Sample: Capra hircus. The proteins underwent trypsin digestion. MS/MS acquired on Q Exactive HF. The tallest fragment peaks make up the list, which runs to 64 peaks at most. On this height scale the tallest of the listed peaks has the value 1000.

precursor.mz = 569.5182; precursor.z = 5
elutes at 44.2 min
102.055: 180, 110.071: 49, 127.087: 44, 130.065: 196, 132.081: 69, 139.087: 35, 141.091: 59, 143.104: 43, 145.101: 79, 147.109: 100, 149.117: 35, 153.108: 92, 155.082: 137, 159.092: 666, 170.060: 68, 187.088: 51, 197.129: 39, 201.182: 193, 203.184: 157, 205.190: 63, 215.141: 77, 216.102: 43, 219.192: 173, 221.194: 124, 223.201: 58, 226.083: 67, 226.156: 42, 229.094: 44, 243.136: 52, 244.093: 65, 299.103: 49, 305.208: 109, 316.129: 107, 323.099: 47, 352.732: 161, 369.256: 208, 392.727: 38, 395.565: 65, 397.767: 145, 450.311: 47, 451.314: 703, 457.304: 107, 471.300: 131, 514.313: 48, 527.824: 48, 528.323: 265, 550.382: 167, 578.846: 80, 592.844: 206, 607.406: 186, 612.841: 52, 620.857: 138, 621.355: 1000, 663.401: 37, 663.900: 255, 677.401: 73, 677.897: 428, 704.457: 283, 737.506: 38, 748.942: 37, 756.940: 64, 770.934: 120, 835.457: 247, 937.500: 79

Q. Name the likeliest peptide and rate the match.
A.
#1 [+304.2054]-K[+304.2054]GFNEGLWEIENNPGVK[+304.2054] (confidence 0.99)

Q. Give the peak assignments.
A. y1 (451.314), y2 (550.382), y3 (607.406), y4 (704.457), y4²⁺ (352.732), b1 (737.506), b1²⁺ (369.256), b2²⁺ (397.767), b3²⁺ (471.300), b4²⁺ (528.323), b5²⁺ (592.844), b6²⁺ (621.355), b7²⁺ (677.897), b8²⁺ (770.934), b9²⁺ (835.457), b6-NH3²⁺ (612.841), internal-PG-CO (127.087), internal-PG (155.082), internal-NE-H2O (226.083), internal-NN (229.094), internal-NE (244.093), internal-WE (316.129), Imm-E (102.055), Imm-W (159.092), intact tag (305.208)

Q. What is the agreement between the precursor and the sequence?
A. Error -7.0 ppm vs. calculated m/z 569.5222.

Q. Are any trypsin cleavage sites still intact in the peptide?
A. n = 1; after K1.

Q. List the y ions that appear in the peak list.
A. y1, y2, y3 and y4.